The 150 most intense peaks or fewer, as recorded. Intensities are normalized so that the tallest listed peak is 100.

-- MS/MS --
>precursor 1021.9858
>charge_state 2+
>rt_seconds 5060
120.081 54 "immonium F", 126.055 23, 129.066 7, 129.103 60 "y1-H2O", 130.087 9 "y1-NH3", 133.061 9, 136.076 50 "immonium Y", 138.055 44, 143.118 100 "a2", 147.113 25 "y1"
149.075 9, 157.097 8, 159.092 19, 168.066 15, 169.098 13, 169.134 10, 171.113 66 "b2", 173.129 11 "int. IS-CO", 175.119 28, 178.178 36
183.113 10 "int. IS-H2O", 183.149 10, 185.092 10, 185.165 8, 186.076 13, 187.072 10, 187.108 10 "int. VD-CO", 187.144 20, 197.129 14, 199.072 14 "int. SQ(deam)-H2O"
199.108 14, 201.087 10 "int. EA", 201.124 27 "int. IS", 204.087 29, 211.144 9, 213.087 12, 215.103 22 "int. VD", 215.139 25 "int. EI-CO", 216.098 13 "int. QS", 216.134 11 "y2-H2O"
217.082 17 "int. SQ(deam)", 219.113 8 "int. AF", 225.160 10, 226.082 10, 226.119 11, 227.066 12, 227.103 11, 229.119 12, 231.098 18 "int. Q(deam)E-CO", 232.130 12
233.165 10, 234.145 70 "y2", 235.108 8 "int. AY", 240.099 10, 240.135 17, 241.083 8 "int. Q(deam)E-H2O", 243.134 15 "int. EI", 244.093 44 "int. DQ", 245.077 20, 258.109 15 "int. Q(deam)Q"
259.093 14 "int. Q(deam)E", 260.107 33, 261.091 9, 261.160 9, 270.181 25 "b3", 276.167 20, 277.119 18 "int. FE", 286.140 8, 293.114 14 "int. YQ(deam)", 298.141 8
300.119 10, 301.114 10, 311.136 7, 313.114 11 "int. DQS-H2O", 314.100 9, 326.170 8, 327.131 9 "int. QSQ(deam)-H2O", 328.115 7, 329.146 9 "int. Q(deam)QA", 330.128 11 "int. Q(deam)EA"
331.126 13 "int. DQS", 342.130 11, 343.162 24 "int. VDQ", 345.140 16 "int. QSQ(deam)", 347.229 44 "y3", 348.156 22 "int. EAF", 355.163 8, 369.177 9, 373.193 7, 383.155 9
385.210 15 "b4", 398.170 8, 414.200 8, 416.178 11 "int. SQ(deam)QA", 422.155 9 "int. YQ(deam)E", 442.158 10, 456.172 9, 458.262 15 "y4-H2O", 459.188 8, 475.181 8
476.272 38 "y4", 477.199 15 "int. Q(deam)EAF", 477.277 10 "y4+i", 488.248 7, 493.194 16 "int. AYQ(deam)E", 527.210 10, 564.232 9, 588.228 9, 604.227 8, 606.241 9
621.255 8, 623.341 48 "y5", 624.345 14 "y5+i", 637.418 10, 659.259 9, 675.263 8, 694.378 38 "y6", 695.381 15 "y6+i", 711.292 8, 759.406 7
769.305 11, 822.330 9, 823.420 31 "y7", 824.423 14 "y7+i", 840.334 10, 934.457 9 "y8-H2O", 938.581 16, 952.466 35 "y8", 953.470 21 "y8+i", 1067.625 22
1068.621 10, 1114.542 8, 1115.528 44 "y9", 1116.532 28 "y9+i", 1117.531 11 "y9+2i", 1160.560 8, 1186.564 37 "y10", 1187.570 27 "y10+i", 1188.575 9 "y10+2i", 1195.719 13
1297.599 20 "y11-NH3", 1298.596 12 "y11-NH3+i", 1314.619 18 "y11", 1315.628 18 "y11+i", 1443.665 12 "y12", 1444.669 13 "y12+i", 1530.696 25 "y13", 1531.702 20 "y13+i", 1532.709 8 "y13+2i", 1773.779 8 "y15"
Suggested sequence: GIVDQSQ(deam)QAYQ(deam)EAFEISK, 98%
Monoisotopic mass: 2041.9480 Da; Precursor error: +4.4 ppm; Intensity explained: 63%; Order not fixed by the main ion series: G1-I2

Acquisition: Sample conditions: organism: Mus musculus; material: brain; treatment: sialidase. For digestion, trypsin was used. Which instrument and fragmentation? Orbitrap Fusion Lumos and HCD.